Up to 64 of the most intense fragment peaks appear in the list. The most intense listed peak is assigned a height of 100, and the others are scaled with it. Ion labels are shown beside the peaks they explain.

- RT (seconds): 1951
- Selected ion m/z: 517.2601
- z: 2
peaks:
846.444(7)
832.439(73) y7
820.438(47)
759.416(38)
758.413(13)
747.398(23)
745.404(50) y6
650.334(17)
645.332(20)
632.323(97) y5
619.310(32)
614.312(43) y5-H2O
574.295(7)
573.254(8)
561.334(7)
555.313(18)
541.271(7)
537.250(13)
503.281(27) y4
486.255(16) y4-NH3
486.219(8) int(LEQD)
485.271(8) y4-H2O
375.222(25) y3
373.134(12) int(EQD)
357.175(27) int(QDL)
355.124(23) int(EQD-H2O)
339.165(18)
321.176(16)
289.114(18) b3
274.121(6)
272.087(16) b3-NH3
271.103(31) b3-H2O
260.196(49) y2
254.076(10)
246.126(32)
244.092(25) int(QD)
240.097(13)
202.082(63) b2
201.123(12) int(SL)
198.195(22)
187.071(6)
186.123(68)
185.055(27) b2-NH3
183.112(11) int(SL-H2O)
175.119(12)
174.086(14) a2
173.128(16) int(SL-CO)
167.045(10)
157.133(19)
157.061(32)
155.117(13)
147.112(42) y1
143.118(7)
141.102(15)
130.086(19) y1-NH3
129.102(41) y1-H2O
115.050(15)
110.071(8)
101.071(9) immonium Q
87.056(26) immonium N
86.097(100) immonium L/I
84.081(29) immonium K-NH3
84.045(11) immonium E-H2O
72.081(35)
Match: SNSLEQDLK
Confidence in the match: very strong
Chemical formula: C42H72N12O18 | Calculated monoisotopic mass: 1032.5088 Da | Bond coverage: 7 of 8 | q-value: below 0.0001 | Protein: LTD domain-containing protein (A0A5K4FB57) | Organism: Schistosoma mansoni | Precursor neutral mass: 1032.506 Da | Order not shown by the fragments: S1-N2

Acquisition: The sample under study is from Schistosoma mansoni. Proteins were digested with trypsin. The instrument used was Q Exactive HF.